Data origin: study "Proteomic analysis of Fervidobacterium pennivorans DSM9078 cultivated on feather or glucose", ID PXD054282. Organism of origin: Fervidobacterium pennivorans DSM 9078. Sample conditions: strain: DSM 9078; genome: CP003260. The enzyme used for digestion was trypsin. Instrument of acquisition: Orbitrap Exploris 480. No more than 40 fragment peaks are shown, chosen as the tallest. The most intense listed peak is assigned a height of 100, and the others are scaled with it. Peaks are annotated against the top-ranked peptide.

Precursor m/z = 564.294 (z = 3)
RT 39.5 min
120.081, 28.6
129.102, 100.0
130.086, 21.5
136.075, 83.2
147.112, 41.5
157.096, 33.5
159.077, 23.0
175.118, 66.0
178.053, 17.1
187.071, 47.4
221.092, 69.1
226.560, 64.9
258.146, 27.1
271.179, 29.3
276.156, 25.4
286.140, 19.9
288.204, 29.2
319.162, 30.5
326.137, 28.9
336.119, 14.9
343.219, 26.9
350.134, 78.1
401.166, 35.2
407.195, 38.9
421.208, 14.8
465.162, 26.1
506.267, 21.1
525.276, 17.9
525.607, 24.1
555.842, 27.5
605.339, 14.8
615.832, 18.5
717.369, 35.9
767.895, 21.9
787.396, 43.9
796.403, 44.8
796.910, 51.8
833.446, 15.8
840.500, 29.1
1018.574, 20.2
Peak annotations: 129.102 = a2+; 130.086 = y1-NH3+; 147.112 = y1+; 157.096 = b2+; 258.146 = b3+; 276.156 = y2+; 407.195 = y3+; 421.208 = b9-NH3++; 506.267 = y4+; 605.339 = y5+; 615.832 = y11-NH3++; 717.369 = y13++; 767.895 = y14++; 787.396 = y15-H2O++; 796.403 = y15++; 796.910 = y15++ isotope; 833.446 = y7+; 1018.574 = y9+
Match: VGTGEQTGKLDVVMEK [99%]
Explained intensity: 42% | Bonds covered: 10 of 15 | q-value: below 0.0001 | Source protein: Type II secretory pathway, component PulF (Ferpe_1670, H9UDY5) | Protein's organism: Fervidobacterium pennivorans | Measured neutral mass: 1689.860 Da | Order taken from the database: G4-T7, G8-K9, L10-D11